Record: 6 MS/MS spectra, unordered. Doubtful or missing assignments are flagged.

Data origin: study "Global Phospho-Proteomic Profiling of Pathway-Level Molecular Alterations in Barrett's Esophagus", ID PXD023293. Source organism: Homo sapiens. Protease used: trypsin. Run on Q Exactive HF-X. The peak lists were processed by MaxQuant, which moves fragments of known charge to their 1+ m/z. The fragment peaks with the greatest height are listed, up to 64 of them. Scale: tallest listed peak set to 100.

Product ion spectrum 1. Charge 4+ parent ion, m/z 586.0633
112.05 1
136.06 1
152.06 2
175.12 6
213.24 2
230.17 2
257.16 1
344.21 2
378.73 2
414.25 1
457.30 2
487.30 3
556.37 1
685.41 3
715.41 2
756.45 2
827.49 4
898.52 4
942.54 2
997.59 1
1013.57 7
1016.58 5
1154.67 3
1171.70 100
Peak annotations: 175.12 is y1 | 457.30 is b3 | 756.45 is b6 | 827.49 is b7 | 898.52 is b8 | 230.17 is intact tag
Assignment: (tmt)-GAVDALAAALAHISGASSFEPR selected as M+1
Probability correct: 0.60

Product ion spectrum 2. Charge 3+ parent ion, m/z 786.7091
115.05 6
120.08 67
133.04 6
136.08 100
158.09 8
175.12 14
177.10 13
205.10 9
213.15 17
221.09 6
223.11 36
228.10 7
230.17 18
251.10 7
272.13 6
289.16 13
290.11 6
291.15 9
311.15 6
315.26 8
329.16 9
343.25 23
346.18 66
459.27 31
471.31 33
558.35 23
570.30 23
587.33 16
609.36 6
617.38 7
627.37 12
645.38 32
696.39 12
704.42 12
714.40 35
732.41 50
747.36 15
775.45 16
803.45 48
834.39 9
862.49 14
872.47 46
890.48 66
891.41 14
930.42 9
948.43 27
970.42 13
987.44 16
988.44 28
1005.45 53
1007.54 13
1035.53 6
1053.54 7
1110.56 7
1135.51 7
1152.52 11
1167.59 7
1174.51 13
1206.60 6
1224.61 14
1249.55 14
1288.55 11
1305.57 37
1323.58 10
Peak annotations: none
Assignment: no reliable match

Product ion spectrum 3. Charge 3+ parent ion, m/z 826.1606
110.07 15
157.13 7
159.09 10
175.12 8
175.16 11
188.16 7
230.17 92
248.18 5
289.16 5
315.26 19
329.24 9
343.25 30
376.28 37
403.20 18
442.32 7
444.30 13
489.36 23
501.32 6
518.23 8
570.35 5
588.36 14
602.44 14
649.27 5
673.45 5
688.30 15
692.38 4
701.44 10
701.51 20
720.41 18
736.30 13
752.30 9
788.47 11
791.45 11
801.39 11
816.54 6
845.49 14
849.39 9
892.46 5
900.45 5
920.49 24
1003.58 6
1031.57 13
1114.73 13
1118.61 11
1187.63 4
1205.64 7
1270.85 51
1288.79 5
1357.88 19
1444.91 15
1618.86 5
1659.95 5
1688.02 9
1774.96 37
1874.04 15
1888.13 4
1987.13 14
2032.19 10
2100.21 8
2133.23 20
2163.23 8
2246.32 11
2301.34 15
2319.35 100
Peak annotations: 376.28 is y1 | 489.36 is y2 | 602.44 is y3 | 701.51 is y4 | 816.54 is y5 | 1270.85 is y7 | 1357.88 is y8 | 1444.91 is y9 | 1688.02 is y11 | 1888.13 is y13 | 2032.19 is y15 | 2133.23 is y16 | 343.25 is b1 | 444.30 is b2 | 501.32 is b3 | 588.36 is b4 | 701.44 is b5 | 788.47 is b6 | 845.49 is b7 | 1031.57 is b8 | 1118.61 is b9 | 1205.64 is b10 | 1659.95 is b12 | 1774.96 is b13 | 1874.04 is b14 | 1987.13 is b15 | 2100.21 is b16 | 570.35 is b4-H2O | 1187.63 is b10-H2O | 315.26 is a1 | 673.45 is a5 | 1003.58 is a8 | 159.09 is immonium W | 230.17 is intact tag
Assignment: (tmt)-LTGSLSGWSSPK(tmt)DVILK(tmt) selected as M+1
Probability correct: 0.90
Source protein: Aconitate hydratase, mitochondrial (ACO2, Q99798)
Residues: 234-250
Taxon: Homo sapiens

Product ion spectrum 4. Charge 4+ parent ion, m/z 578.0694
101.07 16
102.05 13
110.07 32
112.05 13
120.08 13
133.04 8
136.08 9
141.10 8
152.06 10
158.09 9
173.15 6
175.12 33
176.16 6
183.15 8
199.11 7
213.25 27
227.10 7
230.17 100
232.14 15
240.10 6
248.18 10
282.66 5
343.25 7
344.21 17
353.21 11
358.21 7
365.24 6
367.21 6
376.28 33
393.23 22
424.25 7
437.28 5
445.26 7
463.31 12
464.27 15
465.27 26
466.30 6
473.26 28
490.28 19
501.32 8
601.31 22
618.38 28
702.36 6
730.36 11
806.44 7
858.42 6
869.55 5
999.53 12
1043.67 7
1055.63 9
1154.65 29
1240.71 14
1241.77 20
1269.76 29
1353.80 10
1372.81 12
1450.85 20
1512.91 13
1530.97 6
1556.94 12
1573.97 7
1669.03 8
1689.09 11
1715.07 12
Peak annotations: 175.12 is y1 | 869.55 is y5 | 1055.63 is y6 | 1240.71 is y8 | 1353.80 is y9 | 1450.85 is y10 | 344.21 is b1 | 473.26 is b2 | 601.31 is b3 | 730.36 is b4 | 858.42 is b5 | 158.09 is y1-NH3 | 445.26 is a2 | 702.36 is a4 | 101.07 is immonium Q | 102.05 is immonium E | 110.07 is immonium H | 230.17 is intact tag
Assignment: (tmt)-NEQEQPLGQWHLSK(tmt)R selected as M+1
Probability correct: 0.99
Source protein: Sulfhydryl oxidase 1 (QSOX1, O00391)
Residues: 631-645
Taxon: Homo sapiens

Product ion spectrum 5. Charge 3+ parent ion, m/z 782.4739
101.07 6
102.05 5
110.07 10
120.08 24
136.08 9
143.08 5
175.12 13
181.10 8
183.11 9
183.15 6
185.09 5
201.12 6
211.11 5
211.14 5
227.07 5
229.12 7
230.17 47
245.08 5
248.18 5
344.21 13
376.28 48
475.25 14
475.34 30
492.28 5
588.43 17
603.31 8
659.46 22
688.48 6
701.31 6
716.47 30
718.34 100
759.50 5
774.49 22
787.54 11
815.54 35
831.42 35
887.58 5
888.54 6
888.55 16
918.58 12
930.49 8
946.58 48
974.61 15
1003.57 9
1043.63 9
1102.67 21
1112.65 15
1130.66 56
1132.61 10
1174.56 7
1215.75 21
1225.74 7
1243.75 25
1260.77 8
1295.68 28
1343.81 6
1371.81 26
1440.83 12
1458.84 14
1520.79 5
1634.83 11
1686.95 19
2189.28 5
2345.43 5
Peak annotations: 376.28 is y1 | 475.34 is y2 | 588.43 is y3 | 659.46 is y4 | 774.49 is y5 | 887.58 is y6 | 974.61 is y7 | 1102.67 is y8 | 1215.75 is y9 | 716.47 is b2 | 815.54 is b3 | 946.58 is b4 | 1043.63 is b5 | 1130.66 is b6 | 1243.75 is b7 | 1371.81 is b8 | 1458.84 is b9 | 1686.95 is b11 | 1112.65 is b6-H2O | 1225.74 is b7-H2O | 1440.83 is b9-H2O | 688.48 is a2 | 787.54 is a3 | 918.58 is a4 | 1343.81 is a8 | 183.11 is internal-SI-H2O | 185.09 is internal-PS | 201.12 is internal-SI | 211.11 is internal-EV-H2O | 229.12 is internal-EV | 101.07 is immonium Q | 102.05 is immonium E | 230.17 is intact tag
Assignment: (tmt)-K(tmt)EVMPSIQSLDALVK(tmt)
Probability correct: 0.99
Source protein: Gastrokine-1 (GKN1, Q9NS71)
Residues: 88-102
Taxon: Homo sapiens

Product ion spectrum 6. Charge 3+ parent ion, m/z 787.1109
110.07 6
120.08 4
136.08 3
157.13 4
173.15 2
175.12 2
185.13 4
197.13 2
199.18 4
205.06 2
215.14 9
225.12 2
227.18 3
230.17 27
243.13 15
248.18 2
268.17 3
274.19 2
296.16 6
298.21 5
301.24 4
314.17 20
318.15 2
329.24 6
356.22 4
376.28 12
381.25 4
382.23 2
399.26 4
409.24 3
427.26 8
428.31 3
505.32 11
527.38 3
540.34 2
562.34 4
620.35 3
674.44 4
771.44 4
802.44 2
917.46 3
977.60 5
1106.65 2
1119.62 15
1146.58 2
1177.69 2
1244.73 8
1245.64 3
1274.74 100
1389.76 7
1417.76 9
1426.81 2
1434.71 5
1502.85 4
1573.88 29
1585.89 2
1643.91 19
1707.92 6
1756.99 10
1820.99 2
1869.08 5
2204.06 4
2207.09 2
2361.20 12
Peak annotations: 376.28 is y1 | 505.32 is y2 | 620.35 is y3 | 977.60 is y4 | 1106.65 is y5 | 1177.69 is y6 | 1274.74 is y7 | 1389.76 is y8 | 1502.85 is y9 | 243.13 is b2 | 314.17 is b3 | 427.26 is b4 | 540.34 is b5 | 1585.89 is y10-CH4SO | 1869.08 is y13-CH4SO | 225.12 is b2-H2O | 296.16 is b3-H2O | 409.24 is b4-H2O | 215.14 is a2 | 399.26 is a4 | 157.13 is internal-LA-CO | 185.13 is internal-LA | 199.18 is internal-IL-CO | 205.06 is internal-GM(ox) | 227.18 is internal-IL | 298.21 is internal-LAI | 318.15 is internal-LGM(ox) | 230.17 is intact tag
Assignment: ELAILLGM(ox)LDPAEK(tmt)DEK(tmt)
Probability correct: 0.99
Source protein: Peroxiredoxin-6 (PRDX6, P30041)
Residues: 109-125
Taxon: Homo sapiens